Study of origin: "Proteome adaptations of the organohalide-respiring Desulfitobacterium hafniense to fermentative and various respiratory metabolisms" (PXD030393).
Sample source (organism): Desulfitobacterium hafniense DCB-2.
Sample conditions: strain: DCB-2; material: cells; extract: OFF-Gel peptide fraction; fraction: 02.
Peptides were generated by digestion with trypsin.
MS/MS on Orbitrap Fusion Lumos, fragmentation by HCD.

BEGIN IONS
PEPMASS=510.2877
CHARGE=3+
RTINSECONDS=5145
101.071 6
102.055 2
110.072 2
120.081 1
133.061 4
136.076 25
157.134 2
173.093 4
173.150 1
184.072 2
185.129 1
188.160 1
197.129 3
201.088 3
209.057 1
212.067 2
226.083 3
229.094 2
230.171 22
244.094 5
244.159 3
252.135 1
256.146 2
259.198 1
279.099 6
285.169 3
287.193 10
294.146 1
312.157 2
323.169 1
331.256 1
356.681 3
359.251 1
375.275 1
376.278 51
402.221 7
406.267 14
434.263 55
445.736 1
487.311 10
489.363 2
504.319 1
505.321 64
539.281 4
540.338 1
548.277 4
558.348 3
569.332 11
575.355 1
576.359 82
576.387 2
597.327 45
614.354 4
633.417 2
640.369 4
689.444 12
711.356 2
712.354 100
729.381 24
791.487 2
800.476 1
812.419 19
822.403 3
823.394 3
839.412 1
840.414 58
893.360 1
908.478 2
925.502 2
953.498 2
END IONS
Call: [+229.1629]-GFYDQLAEK[+229.1629] - 0.99
Chemical formula: C65[13C]8H111N13[15N]2O20; Precursor mass error: +4.8 ppm; Bonds covered: 8 of 8; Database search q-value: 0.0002; Organism: Desulfitobacterium hafniense; Precursor neutral mass: 1527.841 Da
Peak annotations: 376.278: y1 | 505.321: y2 | 576.359: y3 | 689.444: y4 | 287.193: b1 | 434.263: b2 | 597.327: b3 | 712.354: b4 | 840.414: b5 | 953.498: b6 | 359.251: y1-NH3 | 487.311: y2-H2O | 244.159: y2-H2O++ | 558.348: y3-H2O | 800.476: y5-NH3 | 822.403: b5-H2O | 823.394: b5-NH3 | 259.198: a1 | 406.267: a2 | 569.332: a3 | 812.419: a5 | 925.502: a6 | 157.134: int LA-CO | 173.093: int AE-CO | 185.129: int LA | 201.088: int AE | 244.094: int DQ | 279.099: int YD | 101.071: Q immonium | 102.055: E immonium | 120.081: F immonium | 136.076: Y immonium | 230.171: tag ion